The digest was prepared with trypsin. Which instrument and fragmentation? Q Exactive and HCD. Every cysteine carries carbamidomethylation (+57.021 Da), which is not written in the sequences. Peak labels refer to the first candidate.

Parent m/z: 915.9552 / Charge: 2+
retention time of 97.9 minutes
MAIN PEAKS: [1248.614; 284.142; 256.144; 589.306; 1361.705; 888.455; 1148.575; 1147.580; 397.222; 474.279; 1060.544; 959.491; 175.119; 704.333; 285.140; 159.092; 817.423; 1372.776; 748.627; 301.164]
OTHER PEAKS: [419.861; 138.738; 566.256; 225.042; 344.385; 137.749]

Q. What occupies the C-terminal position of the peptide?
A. Arginine (R).

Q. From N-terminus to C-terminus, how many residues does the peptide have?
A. The peptide is 16 residues long.

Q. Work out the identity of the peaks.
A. 159.092 is imm W, 175.119 is y1, 397.222 is int. PWL, 474.279 is y3, 589.306 is y4, 704.333 is y5, 817.423 is y6, 888.455 is y7, 959.491 is y8, 1060.544 is y9, 1147.580 is y10, 1148.575 is y10 M+1, 1248.614 is y11, 1361.705 is y12

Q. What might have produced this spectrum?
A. DAPWLTSTAALDDLWR
Reliability: near certain, 99%

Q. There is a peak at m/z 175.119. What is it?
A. The peak at m/z 175.119 is y1: the last residue (R), charge 1+.

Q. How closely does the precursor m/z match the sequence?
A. The mass error is +0.6 ppm, as the calculated m/z is 915.9547.

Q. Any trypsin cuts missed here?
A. Missed sites: 0.

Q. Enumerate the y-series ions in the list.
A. y1, y3, y4, y5, y6, y7, y8, y9, y10, y11 and y12.